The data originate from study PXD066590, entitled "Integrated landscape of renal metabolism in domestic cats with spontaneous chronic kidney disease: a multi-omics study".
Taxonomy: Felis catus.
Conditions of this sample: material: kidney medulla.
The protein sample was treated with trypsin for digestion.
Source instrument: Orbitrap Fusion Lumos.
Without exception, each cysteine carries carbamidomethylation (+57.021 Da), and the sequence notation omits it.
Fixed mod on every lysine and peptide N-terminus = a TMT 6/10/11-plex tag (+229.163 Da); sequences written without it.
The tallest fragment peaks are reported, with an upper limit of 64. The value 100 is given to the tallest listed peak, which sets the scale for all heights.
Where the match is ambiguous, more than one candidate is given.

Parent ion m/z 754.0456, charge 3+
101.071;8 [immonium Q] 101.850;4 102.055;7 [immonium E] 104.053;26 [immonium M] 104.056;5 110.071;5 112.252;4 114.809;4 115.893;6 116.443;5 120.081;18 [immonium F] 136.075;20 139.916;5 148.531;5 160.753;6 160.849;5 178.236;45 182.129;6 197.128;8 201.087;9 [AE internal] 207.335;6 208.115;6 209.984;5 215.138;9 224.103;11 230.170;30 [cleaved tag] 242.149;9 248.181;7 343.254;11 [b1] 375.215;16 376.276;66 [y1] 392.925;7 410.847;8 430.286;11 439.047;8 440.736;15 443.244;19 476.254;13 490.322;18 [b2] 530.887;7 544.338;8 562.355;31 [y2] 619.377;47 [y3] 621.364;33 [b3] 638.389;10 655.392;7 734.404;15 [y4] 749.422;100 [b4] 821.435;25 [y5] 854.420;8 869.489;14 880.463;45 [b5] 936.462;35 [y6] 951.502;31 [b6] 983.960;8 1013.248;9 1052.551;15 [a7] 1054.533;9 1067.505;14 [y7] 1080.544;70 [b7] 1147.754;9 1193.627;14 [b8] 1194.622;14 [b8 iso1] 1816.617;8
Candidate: LFMQMAELMDSDGWK [almost certain]
Mods: only the fixed ones
Chemical formula: C95[13C]8H160N20[15N]2O28S3
Explained intensity: 64%
Bond coverage: 14 of 14
Protein: Alpha-galactosidase (GLA, A0ABI7Y955)
Protein positions: 73-87
Protein's organism: Felis catus
Residues the ladder does not order: none